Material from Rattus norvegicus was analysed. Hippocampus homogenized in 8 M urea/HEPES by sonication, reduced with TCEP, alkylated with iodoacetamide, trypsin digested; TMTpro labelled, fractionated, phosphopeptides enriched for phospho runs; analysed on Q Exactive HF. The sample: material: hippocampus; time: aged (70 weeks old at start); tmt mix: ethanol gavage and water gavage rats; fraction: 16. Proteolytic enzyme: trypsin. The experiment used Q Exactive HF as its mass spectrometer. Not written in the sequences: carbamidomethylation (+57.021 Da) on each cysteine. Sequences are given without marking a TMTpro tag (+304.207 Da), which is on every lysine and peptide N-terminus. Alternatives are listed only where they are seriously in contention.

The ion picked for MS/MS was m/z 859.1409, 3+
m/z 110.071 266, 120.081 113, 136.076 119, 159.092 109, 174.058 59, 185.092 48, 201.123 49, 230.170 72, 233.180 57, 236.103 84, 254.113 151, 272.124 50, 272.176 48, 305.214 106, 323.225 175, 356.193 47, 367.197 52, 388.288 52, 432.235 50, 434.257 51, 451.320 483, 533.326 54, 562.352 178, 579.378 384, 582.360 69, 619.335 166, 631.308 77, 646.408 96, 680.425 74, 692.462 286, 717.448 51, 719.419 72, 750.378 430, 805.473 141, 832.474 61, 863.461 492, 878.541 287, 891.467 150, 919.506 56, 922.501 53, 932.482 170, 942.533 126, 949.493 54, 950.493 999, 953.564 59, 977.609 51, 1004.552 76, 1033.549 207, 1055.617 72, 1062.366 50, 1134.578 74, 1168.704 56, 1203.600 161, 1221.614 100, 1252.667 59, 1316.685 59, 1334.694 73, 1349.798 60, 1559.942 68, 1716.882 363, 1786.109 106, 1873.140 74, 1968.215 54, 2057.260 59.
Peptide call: EGQMLSPSSLYTVWLQK, 99%
Elemental formula: C105[13C]14H189N23[15N]4O33S
Calculated mass: 2574.4013 Da
Precursor error: -0.2 ppm
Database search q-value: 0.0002
Measured neutral mass: 2574.401 Da
Order taken from the database: G2-Q3, P7-S8, Y11-T12
Peak assignments:
b(6): 950.493
b(5): 863.461
y(1): 451.320
b(4): 750.378
y(2): 579.378
y(4): 878.541
y(3): 692.462
y(2)-17: 562.352
b(6)-18: 932.482
b(3): 619.335
b(9)-18: 1203.600
internal SPS-18: 254.113
immonium Y: 136.076
immonium W: 159.092
whole tag: 305.214
b(9): 1221.614
b(8): 1134.578
b(10): 1334.694
b(10)-18: 1316.685
a(6): 922.501
y(5): 977.609
b(1): 434.257
internal SPS: 272.124
internal LS: 201.123
internal SP: 185.092